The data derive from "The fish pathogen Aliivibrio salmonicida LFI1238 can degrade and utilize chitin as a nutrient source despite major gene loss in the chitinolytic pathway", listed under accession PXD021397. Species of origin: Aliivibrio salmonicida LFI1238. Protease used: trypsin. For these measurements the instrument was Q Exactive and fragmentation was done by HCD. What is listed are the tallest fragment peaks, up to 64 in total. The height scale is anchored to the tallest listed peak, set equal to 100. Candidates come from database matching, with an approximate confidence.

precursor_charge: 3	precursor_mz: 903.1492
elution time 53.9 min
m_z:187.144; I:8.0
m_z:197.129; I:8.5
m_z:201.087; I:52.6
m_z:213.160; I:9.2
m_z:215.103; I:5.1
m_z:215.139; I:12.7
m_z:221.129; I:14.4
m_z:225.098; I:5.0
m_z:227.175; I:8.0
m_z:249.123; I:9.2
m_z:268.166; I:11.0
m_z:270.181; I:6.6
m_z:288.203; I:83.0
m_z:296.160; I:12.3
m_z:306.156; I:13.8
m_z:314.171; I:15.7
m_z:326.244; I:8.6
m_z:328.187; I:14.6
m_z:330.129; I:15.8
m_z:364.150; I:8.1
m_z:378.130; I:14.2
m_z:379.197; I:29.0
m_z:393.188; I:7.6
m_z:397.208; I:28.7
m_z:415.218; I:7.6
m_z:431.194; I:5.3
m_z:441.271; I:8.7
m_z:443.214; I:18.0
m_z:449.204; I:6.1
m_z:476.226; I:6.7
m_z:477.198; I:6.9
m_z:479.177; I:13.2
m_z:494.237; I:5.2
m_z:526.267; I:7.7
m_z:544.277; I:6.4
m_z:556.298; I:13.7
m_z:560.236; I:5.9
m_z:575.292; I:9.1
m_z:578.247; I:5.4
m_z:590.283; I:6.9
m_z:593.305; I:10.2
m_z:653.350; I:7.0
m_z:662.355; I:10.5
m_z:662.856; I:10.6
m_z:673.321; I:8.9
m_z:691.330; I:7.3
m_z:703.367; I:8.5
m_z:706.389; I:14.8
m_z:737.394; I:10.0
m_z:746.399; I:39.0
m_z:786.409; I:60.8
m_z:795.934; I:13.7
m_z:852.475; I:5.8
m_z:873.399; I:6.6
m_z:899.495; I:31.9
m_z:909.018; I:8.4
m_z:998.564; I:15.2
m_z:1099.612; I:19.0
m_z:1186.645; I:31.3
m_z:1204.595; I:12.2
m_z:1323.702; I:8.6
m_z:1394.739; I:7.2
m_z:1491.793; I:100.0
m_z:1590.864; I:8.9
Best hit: EALTFDDVLLVPAHSTVLPNTADIR
Confidence: 0.99
PTMs: none
Formula: C121H195N31O39
Calculated monoisotopic mass: 2706.4228 Da
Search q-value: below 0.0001
Precursor neutral mass: 2706.426 Da
Stretches of unproven order: E1-A2, F5-V8, P19-D23, I24-R25
Assignments: 1491.793 is y14 | 288.203 is y2 | 786.409 is y7 | 201.087 is b2 | 746.399 is y14²⁺ | 899.495 is y8 | 1186.645 is y11 | 397.208 is b4-H2O | 1099.612 is y10 | 443.214 is internal DDVL | 330.129 is internal DDV | 314.171 is b3 | 998.564 is y9 | 328.187 is internal DVL | 221.129 is internal TF-CO | 378.130 is internal FDD | 306.156 is internal PAH | 795.934 is y15²⁺ | 479.177 is internal TFDD | 215.139 is internal LT | 296.160 is b3-H2O | 268.166 is internal VPA | 662.856 is y12²⁺ iso1 | 662.355 is y12²⁺ | 593.305 is internal PAHSTV | 737.394 is y14-H2O²⁺ | 213.160 is internal VL | 249.123 is internal TF | 1590.864 is y15 | 441.271 is internal DVLL | 1323.702 is y12 | 326.244 is internal VLL | 197.129 is internal VP | 909.018 is y17²⁺ | 364.150 is internal TFD | 227.175 is internal LL | 187.144 is internal LT-CO | 415.218 is b4 | 393.188 is internal PAHS | 1394.739 is y13 | 653.350 is y12-H2O²⁺ | 477.198 is internal FDDV | 873.399 is b8-H2O | 544.277 is b5-H2O | 852.475 is y16²⁺ | 494.237 is internal PAHST | 215.103 is internal DV | 225.098 is internal HS